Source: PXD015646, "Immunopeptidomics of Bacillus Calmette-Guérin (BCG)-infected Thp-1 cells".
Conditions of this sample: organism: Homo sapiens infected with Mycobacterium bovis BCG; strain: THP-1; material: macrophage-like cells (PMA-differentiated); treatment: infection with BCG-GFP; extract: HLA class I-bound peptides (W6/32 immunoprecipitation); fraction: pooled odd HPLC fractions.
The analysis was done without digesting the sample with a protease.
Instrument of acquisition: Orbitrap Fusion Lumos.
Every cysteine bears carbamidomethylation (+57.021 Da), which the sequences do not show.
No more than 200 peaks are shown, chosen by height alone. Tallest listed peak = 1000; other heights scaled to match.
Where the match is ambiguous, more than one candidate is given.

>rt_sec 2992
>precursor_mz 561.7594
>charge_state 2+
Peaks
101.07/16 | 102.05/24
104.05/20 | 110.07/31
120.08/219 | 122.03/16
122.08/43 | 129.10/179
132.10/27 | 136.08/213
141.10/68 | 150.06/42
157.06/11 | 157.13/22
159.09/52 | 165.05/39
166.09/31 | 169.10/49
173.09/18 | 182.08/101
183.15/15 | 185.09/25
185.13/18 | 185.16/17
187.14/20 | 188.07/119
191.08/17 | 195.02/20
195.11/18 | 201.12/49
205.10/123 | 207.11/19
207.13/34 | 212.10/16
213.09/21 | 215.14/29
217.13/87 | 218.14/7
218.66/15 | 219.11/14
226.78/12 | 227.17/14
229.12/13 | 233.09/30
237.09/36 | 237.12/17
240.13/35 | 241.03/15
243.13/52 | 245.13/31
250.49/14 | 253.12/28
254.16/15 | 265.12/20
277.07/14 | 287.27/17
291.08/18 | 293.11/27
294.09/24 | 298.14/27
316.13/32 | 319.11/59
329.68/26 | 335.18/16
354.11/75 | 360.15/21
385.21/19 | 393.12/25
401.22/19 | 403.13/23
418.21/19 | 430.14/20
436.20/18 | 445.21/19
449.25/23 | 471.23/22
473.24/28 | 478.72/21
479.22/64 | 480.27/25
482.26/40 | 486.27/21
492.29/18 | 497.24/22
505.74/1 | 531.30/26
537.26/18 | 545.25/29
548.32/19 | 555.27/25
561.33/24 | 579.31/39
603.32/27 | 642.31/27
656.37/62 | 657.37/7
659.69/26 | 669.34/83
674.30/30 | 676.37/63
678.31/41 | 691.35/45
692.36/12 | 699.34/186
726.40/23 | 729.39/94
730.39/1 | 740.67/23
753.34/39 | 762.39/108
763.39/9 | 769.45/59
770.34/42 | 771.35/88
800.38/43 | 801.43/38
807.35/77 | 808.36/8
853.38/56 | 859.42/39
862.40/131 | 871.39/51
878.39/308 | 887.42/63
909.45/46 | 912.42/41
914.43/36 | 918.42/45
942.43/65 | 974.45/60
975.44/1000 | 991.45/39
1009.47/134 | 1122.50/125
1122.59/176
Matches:
- FPAEKESEW, 0.90
PTMs: none | Precursor error: +1.2 ppm | Explained intensity: 34% | Bond coverage: 5 of 8
Peak assignments:
205.10  y1
678.31  y5
807.35  y6
878.39  y7
975.44  y8
245.13  b2
445.21  b4
918.42  b8
316.13  y2-H2O
479.22  y8-H2O++
217.13  a2
1122.50  parent
298.14  internal PAE
555.27  internal PAEKE
642.31  internal PAEKES
102.05  imm. E
120.08  imm. F
159.09  imm. W
218.14  a2 M+1
808.36  y6 M+1